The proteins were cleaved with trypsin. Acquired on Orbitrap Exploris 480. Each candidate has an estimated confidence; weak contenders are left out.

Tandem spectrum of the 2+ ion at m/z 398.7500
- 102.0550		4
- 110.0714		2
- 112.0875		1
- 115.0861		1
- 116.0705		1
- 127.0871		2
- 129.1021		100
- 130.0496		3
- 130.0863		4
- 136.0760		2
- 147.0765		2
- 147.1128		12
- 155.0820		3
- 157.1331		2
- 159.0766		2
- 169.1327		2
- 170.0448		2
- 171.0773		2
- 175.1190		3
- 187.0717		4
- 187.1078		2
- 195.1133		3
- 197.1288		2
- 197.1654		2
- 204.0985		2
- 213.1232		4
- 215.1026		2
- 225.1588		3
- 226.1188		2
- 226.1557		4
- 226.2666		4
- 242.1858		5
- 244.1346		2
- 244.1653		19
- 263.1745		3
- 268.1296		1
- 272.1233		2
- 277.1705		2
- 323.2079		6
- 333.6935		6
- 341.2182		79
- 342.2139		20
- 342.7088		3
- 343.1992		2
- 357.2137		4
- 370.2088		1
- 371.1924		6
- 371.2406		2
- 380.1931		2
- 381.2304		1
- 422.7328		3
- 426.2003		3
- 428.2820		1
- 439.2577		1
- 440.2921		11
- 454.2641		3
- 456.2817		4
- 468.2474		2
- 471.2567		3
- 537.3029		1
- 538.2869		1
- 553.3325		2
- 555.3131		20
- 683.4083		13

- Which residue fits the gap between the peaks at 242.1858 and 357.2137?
  The spacing comes out at 115.0279. That corresponds to aspartate (D), residue mass 115.0269.

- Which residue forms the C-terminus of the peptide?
  Lysine, i.e. K.

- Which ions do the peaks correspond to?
  y1+ +K 147.1128; y2+ +P 244.1653; y3+ +P 341.2182; y5+ +DV 555.3131; y6+ +K 683.4083; b2+ +LK 242.1858; b3+ +D 357.2137; b4+ +V 456.2817; b5+ +P 553.3325; b5++ 277.1705; y1-H2O+ 129.1021; y1-NH3+ 130.0863; y2-H2O+ 226.1557; y3-H2O+ 323.2079; y5-H2O+ 537.3029; y5-NH3+ 538.2869; y6-NH3++ 333.6935; b2-NH3+ 225.1588; b4-NH3+ 439.2577; VP-CO internal 169.1327; DV-CO internal 187.1078; PP internal 195.1133; VP internal 197.1288; DV internal 215.1026; KDV internal 343.1992

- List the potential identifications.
  LKDVPPK (confidence 99%)

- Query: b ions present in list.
  b2, b3, b4 and b5.

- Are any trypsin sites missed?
  Missed cleavage count: 1; located after K2.

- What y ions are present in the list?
  y1, y2, y3, y5 and y6.

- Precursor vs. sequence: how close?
  Theoretical m/z = 398.7500, thus error = 0.0 ppm.